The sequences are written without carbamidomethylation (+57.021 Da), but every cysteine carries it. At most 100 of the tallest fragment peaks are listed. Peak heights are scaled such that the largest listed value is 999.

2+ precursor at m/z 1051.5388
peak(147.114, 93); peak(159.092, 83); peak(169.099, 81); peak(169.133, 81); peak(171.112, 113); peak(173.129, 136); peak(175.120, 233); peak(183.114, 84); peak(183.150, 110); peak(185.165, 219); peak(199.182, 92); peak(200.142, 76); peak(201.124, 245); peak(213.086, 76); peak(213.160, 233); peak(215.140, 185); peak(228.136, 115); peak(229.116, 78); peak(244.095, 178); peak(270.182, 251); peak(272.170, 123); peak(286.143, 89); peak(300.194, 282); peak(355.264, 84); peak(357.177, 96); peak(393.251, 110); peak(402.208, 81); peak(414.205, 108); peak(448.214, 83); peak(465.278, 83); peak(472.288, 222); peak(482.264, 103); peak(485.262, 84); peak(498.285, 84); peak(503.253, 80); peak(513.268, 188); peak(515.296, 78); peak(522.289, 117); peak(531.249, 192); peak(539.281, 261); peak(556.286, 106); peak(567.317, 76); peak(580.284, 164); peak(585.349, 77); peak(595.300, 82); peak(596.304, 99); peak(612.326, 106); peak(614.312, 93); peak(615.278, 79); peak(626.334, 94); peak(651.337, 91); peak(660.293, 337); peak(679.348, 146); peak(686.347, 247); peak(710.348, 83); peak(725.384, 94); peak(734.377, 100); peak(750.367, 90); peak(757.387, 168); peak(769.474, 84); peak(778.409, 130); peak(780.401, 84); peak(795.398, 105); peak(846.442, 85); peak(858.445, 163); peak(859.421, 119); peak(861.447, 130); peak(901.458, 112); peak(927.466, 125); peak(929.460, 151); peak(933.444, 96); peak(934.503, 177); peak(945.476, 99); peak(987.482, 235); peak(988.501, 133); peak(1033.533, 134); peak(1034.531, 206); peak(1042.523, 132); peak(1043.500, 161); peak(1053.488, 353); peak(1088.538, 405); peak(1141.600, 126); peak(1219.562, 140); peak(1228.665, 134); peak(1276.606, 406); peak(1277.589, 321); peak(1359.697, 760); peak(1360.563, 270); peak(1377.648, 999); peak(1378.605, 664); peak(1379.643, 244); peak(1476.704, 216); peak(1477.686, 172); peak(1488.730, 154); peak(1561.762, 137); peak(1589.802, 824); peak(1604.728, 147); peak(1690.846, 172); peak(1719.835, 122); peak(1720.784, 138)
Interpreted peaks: nothing assigned
Possible sequences: no peptide assigned
Precursor neutral mass: 2101.063 Da

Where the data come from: The sample was taken from Homo sapiens. Recorded for this sample: material: kidney biopsy, formalin-fixed paraffin-embedded; clinical group: focal segmental glomerulosclerosis (children). Digest: trypsin. Measured on Q Exactive HF (HCD).